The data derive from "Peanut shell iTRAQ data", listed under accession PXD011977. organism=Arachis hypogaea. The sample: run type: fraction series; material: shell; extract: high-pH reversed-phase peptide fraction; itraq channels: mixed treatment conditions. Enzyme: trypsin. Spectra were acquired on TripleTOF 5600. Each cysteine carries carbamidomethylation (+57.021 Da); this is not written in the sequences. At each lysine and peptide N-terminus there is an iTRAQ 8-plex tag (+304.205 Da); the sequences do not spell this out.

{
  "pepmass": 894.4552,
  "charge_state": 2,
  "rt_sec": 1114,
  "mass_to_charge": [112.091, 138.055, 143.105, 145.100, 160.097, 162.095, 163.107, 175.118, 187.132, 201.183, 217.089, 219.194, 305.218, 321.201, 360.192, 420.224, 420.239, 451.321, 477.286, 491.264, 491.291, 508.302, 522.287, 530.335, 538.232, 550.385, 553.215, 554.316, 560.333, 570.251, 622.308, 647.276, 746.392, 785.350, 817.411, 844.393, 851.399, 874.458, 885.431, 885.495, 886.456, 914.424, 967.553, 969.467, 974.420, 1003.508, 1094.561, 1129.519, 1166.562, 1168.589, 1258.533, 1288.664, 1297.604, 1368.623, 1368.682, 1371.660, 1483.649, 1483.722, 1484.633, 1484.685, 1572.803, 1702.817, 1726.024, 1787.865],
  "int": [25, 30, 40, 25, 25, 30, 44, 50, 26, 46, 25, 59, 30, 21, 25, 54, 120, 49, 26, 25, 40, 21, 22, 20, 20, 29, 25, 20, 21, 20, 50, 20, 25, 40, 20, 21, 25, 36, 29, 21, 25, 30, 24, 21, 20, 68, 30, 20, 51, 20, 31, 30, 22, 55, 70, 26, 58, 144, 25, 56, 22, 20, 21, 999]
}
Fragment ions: 175.118 [y1], 420.239 [b1], 530.335 [y4], 622.308 [b3], 746.392 [y6], 874.458 [y7], 885.431 [prec-H2O^2], 914.424 [b5], 1003.508 [y8], 1129.519 [b7], 1166.562 [y9], 1258.533 [b8], 1297.604 [y10], 1368.623 [y11], 1371.660 [b9], 1787.865 [prec]
First choice: DAMYEQSELIER
Probability correct: 99%
Modifications: only the fixed ones
Formula: C69[13C]7H122N19[15N]O27S
Share of listed intensity explained: 51%
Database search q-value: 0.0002
Neutral mass: 1786.896 Da
Order not fixed by the main ion series: I10-E11